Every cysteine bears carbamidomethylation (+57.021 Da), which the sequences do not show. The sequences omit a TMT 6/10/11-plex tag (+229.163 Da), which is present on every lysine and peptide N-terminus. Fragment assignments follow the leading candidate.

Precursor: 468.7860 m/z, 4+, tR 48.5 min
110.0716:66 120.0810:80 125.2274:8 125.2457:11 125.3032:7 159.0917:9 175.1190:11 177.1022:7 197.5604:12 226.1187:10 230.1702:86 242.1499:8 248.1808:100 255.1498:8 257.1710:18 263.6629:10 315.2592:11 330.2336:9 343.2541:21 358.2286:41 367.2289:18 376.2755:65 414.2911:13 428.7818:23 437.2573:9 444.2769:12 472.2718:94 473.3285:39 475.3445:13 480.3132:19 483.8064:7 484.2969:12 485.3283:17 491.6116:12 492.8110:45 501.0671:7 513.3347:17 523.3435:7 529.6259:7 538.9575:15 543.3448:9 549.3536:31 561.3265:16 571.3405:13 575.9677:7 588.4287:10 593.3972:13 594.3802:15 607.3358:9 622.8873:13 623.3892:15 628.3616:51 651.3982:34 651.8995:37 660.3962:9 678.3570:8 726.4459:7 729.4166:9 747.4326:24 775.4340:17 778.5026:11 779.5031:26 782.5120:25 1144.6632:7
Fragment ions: 472.2718 is b(2)+, 230.1702 is cleaved tag, 120.0810 is imm. F, 376.2755 is y(1)+, 628.3616 is b(4)+, 492.8110 is y(6)++, 358.2286 is b(1)+, 473.3285 is y(2)+, 651.8995 is y(9)++ 13C, 651.3982 is y(9)++, 549.3536 is y(7)++, 747.4326 is a(5)+, 428.7818 is y(5)++, 775.4340 is b(5)+, 623.3892 is y(8)++ 13C, 622.8873 is y(8)++, 571.3405 is b(3)+, 484.2969 is y(6)-NH3++, 444.2769 is a(2)+, 330.2336 is a(1)+, 543.3448 is a(3)+, 242.1499 is internal IQ, 726.4459 is y(4)-NH3+
Proposed sequence: QNVGFIQLNRPK
Reliability: 0.99
Elemental formula: C79[13C]8H144N22[15N]2O21
Monoisotopic mass: 1871.1147 Da
Share of listed intensity explained: 55%
Backbone bonds with an ion: 9 of 11
From protein: Enoyl-CoA hydratase, mitochondrial (echs1, A0A8C4Z1G1)
Protein's organism: Gadus morhua
Precursor neutral mass: 1871.115 Da
Order not shown by the fragments: L8-R10

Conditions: The analysed material came from Gadus morhua. Sample conditions: material: liver. Digestion was done with trypsin. The spectra come from Q Exactive, and fragmentation was by HCD.